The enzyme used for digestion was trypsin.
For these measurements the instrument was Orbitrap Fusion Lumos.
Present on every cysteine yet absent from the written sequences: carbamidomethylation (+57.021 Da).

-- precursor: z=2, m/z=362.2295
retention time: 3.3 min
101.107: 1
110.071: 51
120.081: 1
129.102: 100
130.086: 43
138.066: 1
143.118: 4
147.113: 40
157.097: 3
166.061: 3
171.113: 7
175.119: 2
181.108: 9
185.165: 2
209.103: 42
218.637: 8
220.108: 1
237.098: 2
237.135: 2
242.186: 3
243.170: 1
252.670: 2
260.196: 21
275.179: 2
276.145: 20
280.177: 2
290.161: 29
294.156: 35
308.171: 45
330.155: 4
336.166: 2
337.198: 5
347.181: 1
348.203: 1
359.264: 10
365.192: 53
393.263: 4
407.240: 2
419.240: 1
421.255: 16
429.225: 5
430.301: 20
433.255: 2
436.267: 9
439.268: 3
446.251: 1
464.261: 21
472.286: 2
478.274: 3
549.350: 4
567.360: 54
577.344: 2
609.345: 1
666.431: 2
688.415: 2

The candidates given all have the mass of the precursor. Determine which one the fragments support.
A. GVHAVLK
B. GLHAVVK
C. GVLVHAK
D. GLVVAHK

GVHAVLK, candidate A.

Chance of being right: 0.99
Peak assignments: imm. K (101.107); imm. H (110.071); a2 (129.102); y1-NH3 (130.086); AV-CO internal (143.118); y1 (147.113); b2 (157.097); AV internal (171.113); HA-CO internal (181.108); HA internal (209.103); VH internal (237.135); y2-H2O (242.186); y2-NH3 (243.170); y2 (260.196); b3-H2O (276.145); b3 (294.156); VHA internal (308.171); a4 (337.198); b4-H2O (347.181); y3 (359.264); b4 (365.192); VHAV internal (407.240); HAVL internal (421.255); y4 (430.301); a5 (436.267); b5-H2O (446.251); b5 (464.261); a6 (549.350); y5 (567.360); b6 (577.344); y6 (666.431)